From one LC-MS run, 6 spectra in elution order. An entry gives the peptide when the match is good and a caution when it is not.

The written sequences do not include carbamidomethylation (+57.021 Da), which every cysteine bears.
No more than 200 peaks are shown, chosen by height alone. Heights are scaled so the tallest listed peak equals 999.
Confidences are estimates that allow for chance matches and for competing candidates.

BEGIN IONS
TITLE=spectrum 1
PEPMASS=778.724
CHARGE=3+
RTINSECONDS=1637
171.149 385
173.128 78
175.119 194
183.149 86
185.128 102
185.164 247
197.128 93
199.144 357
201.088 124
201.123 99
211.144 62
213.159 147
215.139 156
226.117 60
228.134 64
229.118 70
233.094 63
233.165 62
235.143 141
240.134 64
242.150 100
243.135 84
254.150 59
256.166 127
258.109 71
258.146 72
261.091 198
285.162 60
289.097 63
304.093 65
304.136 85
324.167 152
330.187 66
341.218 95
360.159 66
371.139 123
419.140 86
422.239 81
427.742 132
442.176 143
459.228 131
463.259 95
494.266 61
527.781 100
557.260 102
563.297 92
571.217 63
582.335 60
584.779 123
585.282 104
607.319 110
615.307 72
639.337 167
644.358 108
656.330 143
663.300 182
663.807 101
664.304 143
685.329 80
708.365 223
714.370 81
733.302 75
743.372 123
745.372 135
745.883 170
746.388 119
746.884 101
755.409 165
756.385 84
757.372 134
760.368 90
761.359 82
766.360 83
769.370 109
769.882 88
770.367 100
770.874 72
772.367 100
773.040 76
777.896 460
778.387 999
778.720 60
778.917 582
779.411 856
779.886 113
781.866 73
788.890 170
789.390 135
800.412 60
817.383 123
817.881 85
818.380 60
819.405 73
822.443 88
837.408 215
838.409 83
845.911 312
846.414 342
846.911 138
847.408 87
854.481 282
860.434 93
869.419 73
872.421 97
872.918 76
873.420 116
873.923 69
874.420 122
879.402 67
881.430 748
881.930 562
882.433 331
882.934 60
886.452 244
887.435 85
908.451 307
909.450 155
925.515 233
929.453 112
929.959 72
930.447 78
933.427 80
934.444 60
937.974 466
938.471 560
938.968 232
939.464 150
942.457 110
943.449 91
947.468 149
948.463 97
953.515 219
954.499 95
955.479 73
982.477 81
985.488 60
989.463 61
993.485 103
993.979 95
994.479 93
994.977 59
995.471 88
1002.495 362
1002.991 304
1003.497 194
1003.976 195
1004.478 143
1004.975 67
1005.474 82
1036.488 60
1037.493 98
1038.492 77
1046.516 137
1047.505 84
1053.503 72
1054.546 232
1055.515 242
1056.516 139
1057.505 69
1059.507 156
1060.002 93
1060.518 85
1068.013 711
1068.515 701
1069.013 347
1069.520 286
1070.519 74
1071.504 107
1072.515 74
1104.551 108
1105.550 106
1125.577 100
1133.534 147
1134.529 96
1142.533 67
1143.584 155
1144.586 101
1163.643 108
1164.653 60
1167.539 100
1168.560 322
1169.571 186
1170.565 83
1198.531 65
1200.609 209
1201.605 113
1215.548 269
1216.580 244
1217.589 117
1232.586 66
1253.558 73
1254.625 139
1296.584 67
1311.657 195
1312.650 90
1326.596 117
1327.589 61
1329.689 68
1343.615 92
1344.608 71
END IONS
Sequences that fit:
- VVMEIANSPDFDREQIRGEK at M+1 - 90%
Measured neutral mass: 2333.150 Da (M+1 peak)
Fragment assignments: 171.149 (a2), 199.144 (b2), 258.146 (y2-18), 330.187 (b3), 360.159 (int(VME)), 459.228 (b4), 639.337 (y10(2+)), 745.372 (y12(2+)), 778.387 (prec(3+)), 778.720 (prec(3+) isotope), 788.890 (y13(2+)), 789.390 (y13(2+) isotope), 845.911 (y14(2+)), 846.414 (y14(2+) isotope), 846.911 (y14(2+) 2nd isotope), 847.408 (y14(2+) 3rd isotope), 872.421 (y15-18(2+)), 872.918 (y15-18(2+) isotope), 873.420 (y15-18(2+) 2nd isotope), 873.923 (y15-18(2+) 3rd isotope), 881.430 (y15(2+)), 881.930 (y15(2+) isotope), 882.433 (y15(2+) 2nd isotope), 882.934 (y15(2+) 3rd isotope), 929.453 (y16-17(2+)), 929.959 (y16-17(2+) isotope), 937.974 (y16(2+)), 938.471 (y16(2+) isotope), 938.968 (y16(2+) 2nd isotope), 939.464 (y16(2+) 3rd isotope), 993.485 (y17-18(2+)), 993.979 (y17-18(2+) isotope), 994.479 (y17-18(2+) 2nd isotope), 994.977 (y17-18(2+) 3rd isotope), 1002.495 (y17(2+)), 1002.991 (y17(2+) isotope), 1003.497 (y17(2+) 2nd isotope), 1059.507 (y18-17(2+)), 1060.002 (y18-17(2+) isotope), 1068.013 (y18(2+)), 1068.515 (y18(2+) isotope), 1069.013 (y18(2+) 2nd isotope), 1069.520 (y18(2+) 3rd isotope)

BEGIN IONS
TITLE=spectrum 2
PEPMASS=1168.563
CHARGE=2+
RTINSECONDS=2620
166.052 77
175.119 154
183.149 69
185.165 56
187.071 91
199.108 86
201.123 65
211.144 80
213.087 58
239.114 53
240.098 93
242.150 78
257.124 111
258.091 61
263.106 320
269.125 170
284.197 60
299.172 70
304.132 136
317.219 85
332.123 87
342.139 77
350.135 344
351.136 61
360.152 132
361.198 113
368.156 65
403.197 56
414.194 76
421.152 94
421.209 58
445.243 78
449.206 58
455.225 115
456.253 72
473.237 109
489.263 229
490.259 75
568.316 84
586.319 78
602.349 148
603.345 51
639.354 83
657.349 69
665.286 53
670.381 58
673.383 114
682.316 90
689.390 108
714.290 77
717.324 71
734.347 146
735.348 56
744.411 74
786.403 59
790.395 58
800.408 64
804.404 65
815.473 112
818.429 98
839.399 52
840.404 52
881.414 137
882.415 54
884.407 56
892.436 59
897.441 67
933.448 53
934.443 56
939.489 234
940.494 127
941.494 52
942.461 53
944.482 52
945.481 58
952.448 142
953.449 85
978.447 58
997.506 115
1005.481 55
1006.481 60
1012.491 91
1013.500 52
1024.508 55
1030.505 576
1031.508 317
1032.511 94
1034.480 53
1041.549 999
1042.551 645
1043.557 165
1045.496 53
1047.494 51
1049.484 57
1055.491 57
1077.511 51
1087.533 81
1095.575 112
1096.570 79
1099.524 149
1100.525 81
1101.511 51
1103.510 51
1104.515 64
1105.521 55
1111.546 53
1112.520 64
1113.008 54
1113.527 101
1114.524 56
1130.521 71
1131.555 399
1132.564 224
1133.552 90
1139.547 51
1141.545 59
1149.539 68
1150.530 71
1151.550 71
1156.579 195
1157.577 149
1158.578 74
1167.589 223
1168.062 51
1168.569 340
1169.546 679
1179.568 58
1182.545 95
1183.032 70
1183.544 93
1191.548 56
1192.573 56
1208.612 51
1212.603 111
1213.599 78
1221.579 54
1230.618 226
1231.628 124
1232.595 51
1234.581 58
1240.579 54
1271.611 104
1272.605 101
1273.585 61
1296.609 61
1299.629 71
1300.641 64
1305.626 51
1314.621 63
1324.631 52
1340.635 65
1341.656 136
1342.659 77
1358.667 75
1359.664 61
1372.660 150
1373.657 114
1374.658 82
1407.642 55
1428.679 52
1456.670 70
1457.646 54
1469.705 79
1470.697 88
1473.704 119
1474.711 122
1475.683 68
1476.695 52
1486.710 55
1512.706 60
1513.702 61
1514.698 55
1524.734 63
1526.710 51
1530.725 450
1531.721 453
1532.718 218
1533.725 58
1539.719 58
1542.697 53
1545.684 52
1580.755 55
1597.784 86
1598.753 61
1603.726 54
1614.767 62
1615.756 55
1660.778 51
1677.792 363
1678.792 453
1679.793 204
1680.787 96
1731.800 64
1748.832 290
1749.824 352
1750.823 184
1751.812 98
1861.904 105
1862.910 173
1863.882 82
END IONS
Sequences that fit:
- SSQGLLAFGTTDDPEAAALQWR at M+2 - 90%
Measured neutral mass: 2335.111 Da (M+2 peak)
Fragment assignments: 175.119 (y1), 284.197 (int(GLL)), 299.172 (int(QGL)), 342.139 (b4-18), 360.152 (b4), 361.198 (y2), 445.243 (a5), 455.225 (b5-18), 473.237 (b5), 489.263 (y3), 568.316 (b6-18), 586.319 (b6), 602.349 (y4), 639.354 (b7-18), 657.349 (b7), 673.383 (y5), 744.411 (y6), 786.403 (b8-18), 839.399 (y15(2+)), 944.482 (y8), 945.481 (b10-17), 1024.508 (y9-17), 1041.549 (y9), 1042.551 (y9 isotope), 1043.557 (y9 2nd isotope), 1139.547 (y10-17), 1156.579 (y10), 1157.577 (y10 isotope), 1158.578 (y10 2nd isotope), 1271.611 (y11), 1272.605 (y11 isotope), 1372.660 (y12), 1373.657 (y12 isotope), 1374.658 (y12 2nd isotope), 1456.670 (y13-17), 1473.704 (y13), 1474.711 (y13 isotope), 1512.706 (y14-18), 1513.702 (y14-18 isotope), 1514.698 (y14-18 2nd isotope), 1530.725 (y14), 1531.721 (y14 isotope), 1532.718 (y14 2nd isotope), 1533.725 (y14 3rd isotope), 1660.778 (y15-17), 1677.792 (y15), 1678.792 (y15 isotope), 1679.793 (y15 2nd isotope), 1680.787 (y15 3rd isotope), 1731.800 (y16-17), 1748.832 (y16), 1749.824 (y16 isotope), 1750.823 (y16 2nd isotope), 1751.812 (y16 3rd isotope), 1861.904 (y17), 1862.910 (y17 isotope)

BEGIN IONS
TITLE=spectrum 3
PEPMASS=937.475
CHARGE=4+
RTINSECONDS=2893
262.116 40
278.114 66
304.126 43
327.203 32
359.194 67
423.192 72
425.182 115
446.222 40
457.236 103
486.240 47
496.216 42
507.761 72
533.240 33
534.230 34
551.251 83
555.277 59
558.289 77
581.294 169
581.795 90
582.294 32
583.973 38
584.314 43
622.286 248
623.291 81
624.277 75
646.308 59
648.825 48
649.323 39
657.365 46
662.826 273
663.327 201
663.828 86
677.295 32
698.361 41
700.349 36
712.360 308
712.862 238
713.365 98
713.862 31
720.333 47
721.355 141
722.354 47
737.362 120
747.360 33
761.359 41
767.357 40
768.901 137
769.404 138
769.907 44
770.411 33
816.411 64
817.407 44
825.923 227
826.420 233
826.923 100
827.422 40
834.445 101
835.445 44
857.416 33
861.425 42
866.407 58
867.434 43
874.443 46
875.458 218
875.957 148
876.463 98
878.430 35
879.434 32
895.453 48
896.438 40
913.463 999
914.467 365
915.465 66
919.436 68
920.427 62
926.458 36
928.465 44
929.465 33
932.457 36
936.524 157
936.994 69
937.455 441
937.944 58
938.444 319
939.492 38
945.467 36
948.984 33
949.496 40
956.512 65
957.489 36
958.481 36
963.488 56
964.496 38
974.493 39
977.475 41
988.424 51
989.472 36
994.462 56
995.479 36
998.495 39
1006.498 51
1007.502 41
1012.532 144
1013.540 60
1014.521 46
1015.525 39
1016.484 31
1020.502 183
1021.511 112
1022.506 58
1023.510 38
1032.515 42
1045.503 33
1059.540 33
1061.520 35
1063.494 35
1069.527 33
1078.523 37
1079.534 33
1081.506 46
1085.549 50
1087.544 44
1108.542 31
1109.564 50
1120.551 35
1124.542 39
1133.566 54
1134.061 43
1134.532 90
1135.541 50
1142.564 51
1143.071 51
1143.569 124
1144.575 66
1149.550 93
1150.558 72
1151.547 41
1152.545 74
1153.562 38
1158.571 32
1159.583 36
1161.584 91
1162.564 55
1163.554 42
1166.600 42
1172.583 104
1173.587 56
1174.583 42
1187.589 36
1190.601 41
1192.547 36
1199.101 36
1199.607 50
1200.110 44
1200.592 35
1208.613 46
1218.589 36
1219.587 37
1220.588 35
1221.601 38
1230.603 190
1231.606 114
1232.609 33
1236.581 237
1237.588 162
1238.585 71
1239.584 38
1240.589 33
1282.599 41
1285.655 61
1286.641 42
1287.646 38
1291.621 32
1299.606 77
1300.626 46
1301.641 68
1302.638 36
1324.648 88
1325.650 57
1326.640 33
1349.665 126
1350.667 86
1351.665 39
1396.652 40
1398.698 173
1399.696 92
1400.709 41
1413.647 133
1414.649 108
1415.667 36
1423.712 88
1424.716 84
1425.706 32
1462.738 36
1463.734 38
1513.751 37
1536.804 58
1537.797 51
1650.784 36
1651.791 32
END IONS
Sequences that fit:
- HVLVAHNNEFYVLNVFDGSQLLSEGELVAQM(ox)EK at M+1 - 98%
Measured neutral mass: 3745.871 Da (M+1 peak)
Fragment assignments: 327.203 (int(VLN)), 359.194 (y3-64), 423.192 (y3), 507.761 (b9(2+)), 533.240 (y4-18), 534.230 (y4-17), 551.251 (y4), 558.289 (y5-64), 581.294 (b10(2+)), 581.795 (b10(2+) isotope), 582.294 (b10(2+) 2nd isotope), 583.973 (b15(3+)), 622.286 (y5), 623.291 (y5 isotope), 662.826 (b11(2+)), 663.327 (b11(2+) isotope), 663.828 (b11(2+) 2nd isotope), 712.360 (b12(2+)), 712.862 (b12(2+) isotope), 713.365 (b12(2+) 2nd isotope), 713.862 (b12(2+) 3rd isotope), 721.355 (y6), 722.354 (y6 isotope), 768.901 (b13(2+)), 769.404 (b13(2+) isotope), 769.907 (b13(2+) 2nd isotope), 770.411 (b13(2+) 3rd isotope), 825.923 (b14(2+)), 826.420 (b14(2+) isotope), 826.923 (b14(2+) 2nd isotope), 827.422 (b14(2+) 3rd isotope), 834.445 (y7), 835.445 (y7 isotope), 875.458 (b15(2+)), 875.957 (b15(2+) isotope), 876.463 (b15(2+) 2nd isotope), 928.465 (b25(3+)), 945.467 (y8-18), 948.984 (b16(2+)), 956.512 (y9-64), 963.488 (y8), 964.496 (y8 isotope), 1006.498 (b17(2+)), 1014.521 (b9), 1015.525 (b9 isotope), 1020.502 (y9), 1021.511 (y9 isotope), 1022.506 (y9 2nd isotope), 1023.510 (y9 3rd isotope), 1069.527 (b19-18(2+)), 1078.523 (b19(2+)), 1085.549 (y10-64), 1133.566 (b20-18(2+)), 1134.061 (b20-18(2+) isotope), 1142.564 (b20(2+)), 1143.071 (b20(2+) isotope), 1143.569 (b10-18), 1144.575 (b10-18 isotope), 1149.550 (y10), 1150.558 (y10 isotope), 1161.584 (b10), 1172.583 (y11-64), 1173.587 (y11-64 isotope), 1174.583 (y11-64 2nd isotope), 1190.601 (b21-17(2+)), 1199.101 (b21(2+)), 1199.607 (b21(2+) isotope), 1200.110 (b21(2+) 2nd isotope), 1200.592 (b32(3+)), 1236.581 (y11), 1237.588 (y11 isotope), 1238.585 (y11 2nd isotope), 1239.584 (y11 3rd isotope), 1324.648 (b11), 1325.650 (b11 isotope), 1349.665 (y12), 1350.667 (y12 isotope), 1351.665 (y12 2nd isotope), 1423.712 (b12), 1424.716 (b12 isotope), 1462.738 (y13), 1463.734 (y13 isotope), 1536.804 (b13), 1537.797 (b13 isotope)

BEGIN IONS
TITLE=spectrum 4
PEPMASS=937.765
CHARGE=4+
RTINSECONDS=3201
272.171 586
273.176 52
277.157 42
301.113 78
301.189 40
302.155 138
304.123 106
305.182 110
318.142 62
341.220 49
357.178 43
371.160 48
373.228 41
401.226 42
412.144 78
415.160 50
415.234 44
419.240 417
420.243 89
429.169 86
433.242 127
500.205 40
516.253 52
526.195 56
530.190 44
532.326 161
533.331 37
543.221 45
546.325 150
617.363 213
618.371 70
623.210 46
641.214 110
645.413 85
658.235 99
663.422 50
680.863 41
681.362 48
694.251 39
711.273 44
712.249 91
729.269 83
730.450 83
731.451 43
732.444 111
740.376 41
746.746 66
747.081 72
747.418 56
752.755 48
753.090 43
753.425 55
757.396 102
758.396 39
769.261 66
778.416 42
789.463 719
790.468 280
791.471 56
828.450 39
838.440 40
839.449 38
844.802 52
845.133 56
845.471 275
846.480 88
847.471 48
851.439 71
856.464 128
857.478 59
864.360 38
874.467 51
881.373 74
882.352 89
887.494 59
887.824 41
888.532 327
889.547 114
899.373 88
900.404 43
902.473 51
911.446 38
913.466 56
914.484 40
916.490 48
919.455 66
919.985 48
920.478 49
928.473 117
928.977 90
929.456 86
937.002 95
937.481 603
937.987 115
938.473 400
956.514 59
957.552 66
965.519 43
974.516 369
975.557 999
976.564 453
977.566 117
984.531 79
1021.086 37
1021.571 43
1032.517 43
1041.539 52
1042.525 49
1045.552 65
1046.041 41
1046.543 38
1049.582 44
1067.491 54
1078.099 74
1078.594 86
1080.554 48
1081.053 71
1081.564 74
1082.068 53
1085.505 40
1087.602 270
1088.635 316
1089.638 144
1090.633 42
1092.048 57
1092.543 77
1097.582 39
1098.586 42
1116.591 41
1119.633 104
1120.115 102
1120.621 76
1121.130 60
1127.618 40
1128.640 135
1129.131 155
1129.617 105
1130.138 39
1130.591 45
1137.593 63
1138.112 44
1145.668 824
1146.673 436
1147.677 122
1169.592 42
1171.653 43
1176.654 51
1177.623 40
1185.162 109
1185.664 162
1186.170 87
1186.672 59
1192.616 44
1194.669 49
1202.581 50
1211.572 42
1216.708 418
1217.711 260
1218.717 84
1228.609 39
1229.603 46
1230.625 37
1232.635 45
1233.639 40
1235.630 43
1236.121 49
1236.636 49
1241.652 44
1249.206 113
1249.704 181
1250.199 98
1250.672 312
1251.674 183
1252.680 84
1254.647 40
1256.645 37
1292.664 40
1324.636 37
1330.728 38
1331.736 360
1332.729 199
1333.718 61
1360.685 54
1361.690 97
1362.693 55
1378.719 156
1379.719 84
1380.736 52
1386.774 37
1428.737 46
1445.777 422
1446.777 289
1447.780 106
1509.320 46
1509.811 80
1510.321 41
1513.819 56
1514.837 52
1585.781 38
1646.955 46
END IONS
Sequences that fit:
- MGLVDQLVKPLGPGLKPPAENTLQYLEDIAIQSAK at M+1 - 99%
Measured neutral mass: 3747.031 Da (M+1 peak)
Fragment assignments: 302.155 (b3), 305.182 (y3), 341.220 (int(QLV)), 357.178 (int(DQL)), 373.228 (a4), 401.226 (b4), 415.234 (y4-18), 433.242 (y4), 516.253 (b5), 546.325 (y5), 617.363 (y6), 618.371 (y6 isotope), 680.863 (y12-18(2+)), 681.362 (y12-17(2+)), 730.450 (y7), 731.451 (y7 isotope), 740.376 (b7-17), 752.755 (b22(3+)), 753.090 (b22(3+) isotope), 753.425 (b22(3+) 2nd isotope), 757.396 (b7), 758.396 (b7 isotope), 828.450 (y8-17), 838.440 (b8-18), 839.449 (b8-18 isotope), 845.471 (y8), 846.480 (y8 isotope), 856.464 (b8), 887.494 (b25(3+)), 887.824 (b25(3+) isotope), 956.514 (y9-18), 974.516 (y9), 1021.086 (b20(2+)), 1042.525 (y19-17(2+)), 1078.099 (b21(2+)), 1078.594 (b21(2+) isotope), 1087.602 (y10), 1119.633 (b22-18(2+)), 1120.115 (b22-17(2+)), 1120.621 (b22-17(2+) isotope), 1121.130 (b22-17(2+) 2nd isotope), 1128.640 (b22(2+)), 1171.653 (y21(2+)), 1176.654 (b23-17(2+)), 1185.162 (b23(2+)), 1185.664 (b23(2+) isotope), 1186.170 (b23(2+) 2nd isotope), 1186.672 (b23(2+) 3rd isotope), 1194.669 (b11), 1232.635 (y11-18), 1233.639 (y11-18 isotope), 1249.206 (b24(2+)), 1249.704 (b24(2+) isotope), 1250.199 (b24(2+) 2nd isotope), 1250.672 (y11), 1251.674 (y11 isotope), 1252.680 (y11 2nd isotope), 1330.728 (b25(2+)), 1331.736 (b13-17), 1332.729 (b13-17 isotope), 1360.685 (y12-18), 1361.690 (y12-17), 1362.693 (y12-17 isotope), 1378.719 (y12), 1379.719 (y12 isotope), 1509.320 (b28(2+)), 1509.811 (b28(2+) isotope), 1510.321 (b28(2+) 2nd isotope), 1646.955 (b16)

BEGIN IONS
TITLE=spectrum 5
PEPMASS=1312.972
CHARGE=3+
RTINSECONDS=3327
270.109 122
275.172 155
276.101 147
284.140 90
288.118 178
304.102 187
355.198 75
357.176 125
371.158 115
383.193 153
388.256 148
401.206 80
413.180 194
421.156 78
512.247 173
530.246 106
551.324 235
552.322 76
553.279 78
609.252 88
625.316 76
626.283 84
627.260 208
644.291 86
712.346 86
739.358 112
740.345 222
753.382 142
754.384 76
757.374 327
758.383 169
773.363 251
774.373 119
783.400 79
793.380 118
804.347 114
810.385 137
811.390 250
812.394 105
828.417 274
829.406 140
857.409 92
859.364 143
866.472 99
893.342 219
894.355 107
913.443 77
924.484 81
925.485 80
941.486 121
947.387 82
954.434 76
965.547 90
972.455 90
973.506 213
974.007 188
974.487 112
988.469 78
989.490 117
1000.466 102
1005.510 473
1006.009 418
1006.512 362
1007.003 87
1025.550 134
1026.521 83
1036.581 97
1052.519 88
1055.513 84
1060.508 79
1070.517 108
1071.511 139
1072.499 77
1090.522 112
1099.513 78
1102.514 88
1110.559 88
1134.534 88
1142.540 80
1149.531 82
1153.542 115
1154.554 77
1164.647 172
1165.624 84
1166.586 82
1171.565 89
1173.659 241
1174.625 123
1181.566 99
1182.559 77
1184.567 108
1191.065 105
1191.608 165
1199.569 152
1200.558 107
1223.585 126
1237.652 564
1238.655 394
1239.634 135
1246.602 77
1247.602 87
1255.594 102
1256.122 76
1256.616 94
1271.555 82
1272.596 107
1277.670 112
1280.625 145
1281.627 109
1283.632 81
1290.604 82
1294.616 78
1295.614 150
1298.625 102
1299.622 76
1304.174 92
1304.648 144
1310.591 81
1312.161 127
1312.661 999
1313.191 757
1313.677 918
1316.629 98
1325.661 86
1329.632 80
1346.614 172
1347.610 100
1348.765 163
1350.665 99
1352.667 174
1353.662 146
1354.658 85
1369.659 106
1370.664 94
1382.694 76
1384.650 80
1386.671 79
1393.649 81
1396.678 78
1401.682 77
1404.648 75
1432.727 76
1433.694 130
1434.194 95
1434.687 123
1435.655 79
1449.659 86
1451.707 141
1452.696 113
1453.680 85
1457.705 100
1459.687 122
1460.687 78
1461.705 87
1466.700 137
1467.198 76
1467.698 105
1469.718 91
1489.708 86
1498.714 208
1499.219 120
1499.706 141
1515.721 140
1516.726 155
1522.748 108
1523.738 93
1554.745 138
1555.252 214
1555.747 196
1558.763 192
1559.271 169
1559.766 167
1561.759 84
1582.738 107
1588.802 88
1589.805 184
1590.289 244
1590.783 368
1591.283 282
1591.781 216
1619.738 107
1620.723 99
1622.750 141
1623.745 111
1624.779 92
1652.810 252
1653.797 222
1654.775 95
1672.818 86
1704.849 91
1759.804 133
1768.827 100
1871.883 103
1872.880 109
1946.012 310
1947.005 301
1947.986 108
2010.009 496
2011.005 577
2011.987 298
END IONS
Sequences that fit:
- ADTLENLALEEIDQSN(deam)SVPFIHYDPDTLMIYLAGK - 40%
- ADTLENLALEEIDQ(deam)SNSVPFIHYDPDTLMIYLAGK - 35%
- none of these - 25%
The peaks do not settle the modification site.
Measured neutral mass: 3935.894 Da
Fragment assignments (top candidate): 270.109 (b3-18), 275.172 (y3), 288.118 (b3), 357.176 (int(LEN)), 383.193 (b4-18), 388.256 (y4), 401.206 (b4), 530.246 (b5), 551.324 (y5), 552.322 (y5 isotope), 626.283 (b6-18), 627.260 (b6-17), 644.291 (b6), 739.358 (b7-18), 740.345 (b7-17), 757.374 (b7), 758.383 (b7 isotope), 773.363 (int(PFIHYD)), 774.373 (int(PFIHYD) isotope), 810.385 (b8-18), 811.390 (b8-17), 812.394 (b8-17 isotope), 828.417 (b8), 924.484 (b9-17), 925.485 (b9-17 isotope), 941.486 (b9), 1052.519 (b10-18), 1070.517 (b10), 1071.511 (b10 isotope), 1181.566 (b11-18), 1182.559 (b11-18 isotope), 1191.608 (y21(2+)), 1199.569 (b11), 1246.602 (y22-18(2+)), 1255.594 (y22(2+)), 1295.614 (b12-17), 1369.659 (y24(2+)), 1489.708 (y26-18(2+)), 1498.714 (y26(2+)), 1499.219 (y26(2+) isotope), 1624.779 (b15-18), 1768.827 (y31(2+))

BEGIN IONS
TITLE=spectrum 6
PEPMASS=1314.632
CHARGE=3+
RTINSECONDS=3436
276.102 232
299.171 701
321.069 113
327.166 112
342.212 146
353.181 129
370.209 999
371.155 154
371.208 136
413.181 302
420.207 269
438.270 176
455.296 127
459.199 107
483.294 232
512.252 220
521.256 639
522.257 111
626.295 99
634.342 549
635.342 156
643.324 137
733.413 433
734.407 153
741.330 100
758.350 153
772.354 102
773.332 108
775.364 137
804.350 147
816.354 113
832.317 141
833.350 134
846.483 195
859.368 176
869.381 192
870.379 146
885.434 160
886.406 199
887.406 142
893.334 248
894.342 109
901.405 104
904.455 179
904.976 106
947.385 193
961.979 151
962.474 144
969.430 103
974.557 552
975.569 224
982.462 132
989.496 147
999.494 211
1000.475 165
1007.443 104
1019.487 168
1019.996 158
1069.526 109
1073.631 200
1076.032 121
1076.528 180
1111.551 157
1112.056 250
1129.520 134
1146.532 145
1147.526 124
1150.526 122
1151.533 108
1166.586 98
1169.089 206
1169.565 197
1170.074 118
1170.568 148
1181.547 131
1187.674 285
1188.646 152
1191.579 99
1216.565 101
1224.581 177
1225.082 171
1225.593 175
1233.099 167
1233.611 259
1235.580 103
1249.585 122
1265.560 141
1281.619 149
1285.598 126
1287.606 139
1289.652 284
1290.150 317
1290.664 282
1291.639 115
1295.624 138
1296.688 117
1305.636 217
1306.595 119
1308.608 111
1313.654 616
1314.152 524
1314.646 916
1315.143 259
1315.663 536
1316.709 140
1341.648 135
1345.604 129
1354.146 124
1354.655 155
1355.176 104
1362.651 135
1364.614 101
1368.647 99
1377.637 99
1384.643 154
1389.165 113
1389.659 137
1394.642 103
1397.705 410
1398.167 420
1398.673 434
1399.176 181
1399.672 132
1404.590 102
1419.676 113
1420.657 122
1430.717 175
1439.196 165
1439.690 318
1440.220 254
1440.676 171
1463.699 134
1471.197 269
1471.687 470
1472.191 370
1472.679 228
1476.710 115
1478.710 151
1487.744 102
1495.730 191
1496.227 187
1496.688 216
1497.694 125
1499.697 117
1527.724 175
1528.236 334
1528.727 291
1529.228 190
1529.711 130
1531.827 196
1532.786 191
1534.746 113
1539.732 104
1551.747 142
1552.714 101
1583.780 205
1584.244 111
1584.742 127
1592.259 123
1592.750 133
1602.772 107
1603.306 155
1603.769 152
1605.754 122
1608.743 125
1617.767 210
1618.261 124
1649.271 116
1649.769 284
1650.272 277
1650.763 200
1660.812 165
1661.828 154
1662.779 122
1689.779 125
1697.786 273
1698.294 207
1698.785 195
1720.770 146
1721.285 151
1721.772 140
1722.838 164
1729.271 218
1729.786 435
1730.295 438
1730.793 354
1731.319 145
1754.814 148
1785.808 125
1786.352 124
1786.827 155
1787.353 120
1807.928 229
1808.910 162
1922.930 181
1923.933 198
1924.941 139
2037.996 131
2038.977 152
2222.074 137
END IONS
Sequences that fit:
- ALNALCDQLM(ox)SELQDALDDFETDKNVGAIVITGSEK at M+2 - 98%
Measured neutral mass: 3940.874 Da (M+2 peak)
Fragment assignments: 299.171 (b3), 342.212 (a4), 353.181 (b4-17), 370.209 (b4), 420.207 (y4), 455.296 (a5), 459.199 (int(NALC)), 483.294 (b5), 521.256 (y5), 522.257 (y5 isotope), 626.295 (b6-17), 634.342 (y6), 635.342 (y6 isotope), 643.324 (b6), 733.413 (y7), 741.330 (b7-17), 758.350 (b7), 846.483 (y8), 869.381 (b8-17), 870.379 (b8-17 isotope), 886.406 (b8), 887.406 (b8 isotope), 961.979 (y18(2+)), 962.474 (y18(2+) isotope), 974.557 (y10), 982.462 (b9-17), 999.494 (b9), 1019.487 (y19(2+)), 1019.996 (y19(2+) isotope), 1073.631 (y11), 1076.032 (y20(2+)), 1076.528 (y20(2+) isotope), 1111.551 (y21(2+)), 1112.056 (y21(2+) isotope), 1129.520 (b10-17), 1146.532 (b10), 1147.526 (b10 isotope), 1169.089 (y22(2+)), 1169.565 (b11-64), 1170.568 (b11-64 isotope), 1187.674 (y12), 1224.581 (y23-17(2+)), 1225.082 (y23-17(2+) isotope), 1225.593 (y23-17(2+) 2nd isotope), 1233.099 (y23(2+)), 1233.611 (y23(2+) isotope), 1289.652 (y24(2+)), 1290.150 (y24(2+) isotope), 1354.146 (y25(2+)), 1354.655 (y25(2+) isotope), 1389.165 (y26-17(2+)), 1389.659 (y26-17(2+) isotope), 1397.705 (y26(2+)), 1439.196 (y27-64(2+)), 1439.690 (y27-64(2+) isotope), 1471.197 (y27(2+)), 1471.687 (y27(2+) isotope), 1472.191 (y27(2+) 2nd isotope), 1527.724 (y28(2+)), 1528.236 (y28(2+) isotope), 1528.727 (y28(2+) 2nd isotope), 1529.228 (y28(2+) 3rd isotope), 1531.827 (y15), 1603.769 (b14), 1649.271 (y30(2+)), 1649.769 (y30(2+) isotope), 1650.272 (y30(2+) 2nd isotope), 1650.763 (y30(2+) 3rd isotope), 1720.770 (y31-17(2+)), 1721.285 (y31-17(2+) isotope), 1729.271 (y31(2+)), 1729.786 (y31(2+) isotope), 1730.295 (y31(2+) 2nd isotope), 1730.793 (y31(2+) 3rd isotope), 1807.928 (y17), 2037.996 (y19), 2222.074 (y21)

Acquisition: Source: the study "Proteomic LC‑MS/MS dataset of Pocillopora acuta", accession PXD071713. Sample species: Pocillopora acuta. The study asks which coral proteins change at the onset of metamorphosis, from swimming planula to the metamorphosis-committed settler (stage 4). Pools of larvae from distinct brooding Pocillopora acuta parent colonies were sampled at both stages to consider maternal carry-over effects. Sample conditions: material: whole larvae (pool of 10); time: stage 4 settler. Digestion enzyme: trypsin. Run on Q Exactive HF, fragmented with HCD.